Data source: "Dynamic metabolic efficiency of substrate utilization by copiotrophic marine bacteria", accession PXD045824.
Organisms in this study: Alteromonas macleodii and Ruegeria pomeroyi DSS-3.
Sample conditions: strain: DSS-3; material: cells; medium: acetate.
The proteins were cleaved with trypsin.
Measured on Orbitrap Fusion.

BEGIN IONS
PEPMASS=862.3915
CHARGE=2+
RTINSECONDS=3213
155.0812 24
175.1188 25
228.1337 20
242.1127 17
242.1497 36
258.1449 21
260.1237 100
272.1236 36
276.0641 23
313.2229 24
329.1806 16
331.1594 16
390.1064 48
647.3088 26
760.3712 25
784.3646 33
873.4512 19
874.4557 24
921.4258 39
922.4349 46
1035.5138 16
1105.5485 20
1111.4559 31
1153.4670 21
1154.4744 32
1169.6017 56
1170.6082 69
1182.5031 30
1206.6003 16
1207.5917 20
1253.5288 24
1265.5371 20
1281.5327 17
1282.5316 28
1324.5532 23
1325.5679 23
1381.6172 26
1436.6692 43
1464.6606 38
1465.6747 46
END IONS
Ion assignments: 260.1237 [y3+ +PGS], 331.1594 [y4+ +A], 1111.4559 [y11+], 1182.5031 [y12+ +A], 1253.5288 [y13+ +A], 258.1449 [b3+ +SAV], 329.1806 [b4+ +A], 1464.6606 [b16+], 242.1127 [y3-H2O+], 1436.6692 [a16+], 242.1497 [int AVA], 1465.6747 [b16+ M+1]
Top hit: SAVAAAAASQTANEQAPGS and a sodium ion in place of a proton (+21.982 Da), position not fixed by the fragments
Posterior probability: 0.40
Other possibilities: something else (confidence 0.60)